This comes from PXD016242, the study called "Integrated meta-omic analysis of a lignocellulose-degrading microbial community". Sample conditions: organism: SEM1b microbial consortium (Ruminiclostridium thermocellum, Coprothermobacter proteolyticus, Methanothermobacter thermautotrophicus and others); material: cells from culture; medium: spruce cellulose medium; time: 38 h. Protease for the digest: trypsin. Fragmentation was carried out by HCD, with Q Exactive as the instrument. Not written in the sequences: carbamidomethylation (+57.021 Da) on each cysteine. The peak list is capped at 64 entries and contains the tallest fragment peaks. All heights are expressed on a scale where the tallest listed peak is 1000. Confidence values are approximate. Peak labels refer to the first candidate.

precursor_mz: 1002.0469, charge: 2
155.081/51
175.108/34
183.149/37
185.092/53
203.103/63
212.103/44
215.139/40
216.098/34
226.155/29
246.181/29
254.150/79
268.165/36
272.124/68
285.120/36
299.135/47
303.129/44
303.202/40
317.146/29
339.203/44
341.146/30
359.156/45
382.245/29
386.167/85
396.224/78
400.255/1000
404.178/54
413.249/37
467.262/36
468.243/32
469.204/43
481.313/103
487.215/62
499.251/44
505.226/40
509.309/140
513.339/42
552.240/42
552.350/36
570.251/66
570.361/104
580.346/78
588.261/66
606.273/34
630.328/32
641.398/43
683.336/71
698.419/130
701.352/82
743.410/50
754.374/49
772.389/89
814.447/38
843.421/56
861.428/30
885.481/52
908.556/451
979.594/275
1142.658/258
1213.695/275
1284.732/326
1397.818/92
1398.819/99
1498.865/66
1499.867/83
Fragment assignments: y2 at 246.181; y3 at 303.202; y4 at 400.255; y5 at 513.339; y6 at 570.361; y7 at 641.398; y8 at 698.419; y10 at 908.556; y11 at 979.594; y12 at 1142.658; y13 at 1213.695; y14 at 1284.732; y15 at 1397.818; y16 at 1498.865; b2 at 203.103; b5 at 505.226; b6 at 606.273; b9 at 861.428; y4-H2O at 382.245; b2-H2O at 185.092; b3-H2O at 272.124; b4-H2O at 359.156; b5-H2O at 487.215; b6-H2O at 588.261; b7-H2O at 701.352; b8-H2O at 772.389; b9-H2O at 843.421; a2 at 175.108; internal PG at 155.081; internal TL at 215.139; internal SQ at 216.098; internal PGV at 254.150; internal PIG at 268.165; internal SSQ-H2O at 285.120; internal SQT-H2O at 299.135; internal SSQ at 303.129; internal SQT at 317.146; internal APIG at 339.203; internal PIGAG at 396.224; internal TSSQ at 404.178; internal PIGAGI at 509.309; y15 13C at 1398.819; y16 13C at 1499.867
ID: TTSSQTLAAYAPIGAGIPGVK (prob. 0.99)
Modifications: none; Calculated monoisotopic mass: 2002.0735 Da; Backbone bonds with an ion: 15 of 20; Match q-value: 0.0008; From protein: Adenylosuccinate synthetase (purA, L7VQU9); Neutral mass: 2002.079 Da; Peptide ends: one end was not made by the enzyme; Order not fixed by the main ion series: S3-Q5, P12-I13, V20-K21